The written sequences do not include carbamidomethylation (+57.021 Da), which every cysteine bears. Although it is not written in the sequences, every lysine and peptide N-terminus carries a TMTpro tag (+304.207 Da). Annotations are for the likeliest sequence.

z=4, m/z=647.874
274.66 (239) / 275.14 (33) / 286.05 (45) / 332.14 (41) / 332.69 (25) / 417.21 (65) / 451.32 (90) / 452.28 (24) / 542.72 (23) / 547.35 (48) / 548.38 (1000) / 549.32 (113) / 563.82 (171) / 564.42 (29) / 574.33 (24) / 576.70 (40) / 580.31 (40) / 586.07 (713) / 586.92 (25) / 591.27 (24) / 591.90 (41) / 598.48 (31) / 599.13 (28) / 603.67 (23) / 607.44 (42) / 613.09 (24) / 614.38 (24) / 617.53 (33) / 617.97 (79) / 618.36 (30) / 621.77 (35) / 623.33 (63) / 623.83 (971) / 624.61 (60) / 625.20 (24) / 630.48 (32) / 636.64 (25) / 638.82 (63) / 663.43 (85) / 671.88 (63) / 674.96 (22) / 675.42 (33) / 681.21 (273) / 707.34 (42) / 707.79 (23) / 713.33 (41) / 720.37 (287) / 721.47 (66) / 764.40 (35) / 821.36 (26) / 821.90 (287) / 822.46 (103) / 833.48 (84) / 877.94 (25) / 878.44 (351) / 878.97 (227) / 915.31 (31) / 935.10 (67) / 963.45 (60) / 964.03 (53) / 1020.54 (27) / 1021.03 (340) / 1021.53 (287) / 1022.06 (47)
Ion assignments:
451.32  y1 +K
548.38  y2 +P
274.66  y2²⁺
663.43  y3 +D
720.37  y4 +G
833.48  y5 +L
623.83  y9²⁺
563.82  b4²⁺
764.40  b8²⁺
821.90  b9²⁺ +D
878.44  b10²⁺ +I
935.10  b11²⁺ +L
1021.03  b13²⁺ +GD
549.32  y2+i
721.47  y4+i
Putative peptide: FKEISEANDILGDPK
Reliability: near certain, 99%
Chemical formula: C98[13C]21H193N21[15N]6O35 | Monoisotopic mass: 2587.4679 Da | Bonds covered: 9 of 14 | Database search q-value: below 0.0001 | Organism: Streptomyces formicae

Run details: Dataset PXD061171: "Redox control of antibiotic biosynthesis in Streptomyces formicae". The biological material was derived from Streptomyces formicae. Sample details: material: whole-cell biomass; medium: SFM agar; time: 5 days growth. The proteins underwent trypsin digestion. The fragmentation method was CID, and the measurements were made on Orbitrap Eclipse. Expect fragment mass errors of up to 0.5 m/z.